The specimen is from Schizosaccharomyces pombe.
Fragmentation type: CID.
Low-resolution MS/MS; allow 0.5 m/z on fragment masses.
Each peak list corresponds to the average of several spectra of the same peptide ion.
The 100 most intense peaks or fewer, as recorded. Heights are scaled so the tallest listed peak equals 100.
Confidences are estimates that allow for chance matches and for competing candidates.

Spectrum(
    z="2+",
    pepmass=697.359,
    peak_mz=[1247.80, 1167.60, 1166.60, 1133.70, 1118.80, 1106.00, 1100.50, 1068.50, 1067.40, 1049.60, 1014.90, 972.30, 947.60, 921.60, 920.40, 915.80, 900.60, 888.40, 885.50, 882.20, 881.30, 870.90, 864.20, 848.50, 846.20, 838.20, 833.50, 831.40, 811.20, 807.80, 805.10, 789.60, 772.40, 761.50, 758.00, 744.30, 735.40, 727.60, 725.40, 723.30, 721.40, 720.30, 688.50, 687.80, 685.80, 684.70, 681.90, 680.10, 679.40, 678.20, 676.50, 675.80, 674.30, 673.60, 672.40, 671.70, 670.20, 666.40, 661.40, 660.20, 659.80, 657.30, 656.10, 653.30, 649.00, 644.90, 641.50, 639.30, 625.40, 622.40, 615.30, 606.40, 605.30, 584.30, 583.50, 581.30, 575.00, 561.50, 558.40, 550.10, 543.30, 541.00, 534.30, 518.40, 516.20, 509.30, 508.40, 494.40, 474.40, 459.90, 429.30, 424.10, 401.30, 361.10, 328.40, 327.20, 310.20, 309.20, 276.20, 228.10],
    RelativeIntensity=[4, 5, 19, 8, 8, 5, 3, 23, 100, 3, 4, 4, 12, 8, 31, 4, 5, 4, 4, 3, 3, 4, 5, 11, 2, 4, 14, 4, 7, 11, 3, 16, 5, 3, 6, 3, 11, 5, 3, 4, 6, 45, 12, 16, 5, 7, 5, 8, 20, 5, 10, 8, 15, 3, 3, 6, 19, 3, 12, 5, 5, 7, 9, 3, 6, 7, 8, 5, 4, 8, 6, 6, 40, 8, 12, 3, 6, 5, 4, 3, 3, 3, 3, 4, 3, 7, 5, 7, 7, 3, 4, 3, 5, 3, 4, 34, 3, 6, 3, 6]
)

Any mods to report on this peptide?
No, there is none to report.

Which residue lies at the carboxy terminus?
R, arginine.

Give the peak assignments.
361.10 y3 +ADR; 605.30 y5 +PF; 720.30 y6 +D; 833.50 y7 +L; 920.40 y8 +S; 1067.40 y9 +F; 1166.60 y10 +V; 228.10 b2 +NL; 327.20 b3 +V; 474.40 b4 +F; 674.30 b6 +SL; 1049.60 y9-H2O; 309.20 b3-H2O; 543.30 b5-H2O; 772.40 b7-NH3; 688.50 precursor-H2O++; 606.40 y5 isotope; 721.40 y6 isotope; 921.60 y8 isotope; 1068.50 y9 isotope; 1167.60 y10 isotope

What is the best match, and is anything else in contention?
NLVFSLDPFADR, probability 0.99

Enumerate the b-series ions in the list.
b2, b3, b4 and b6.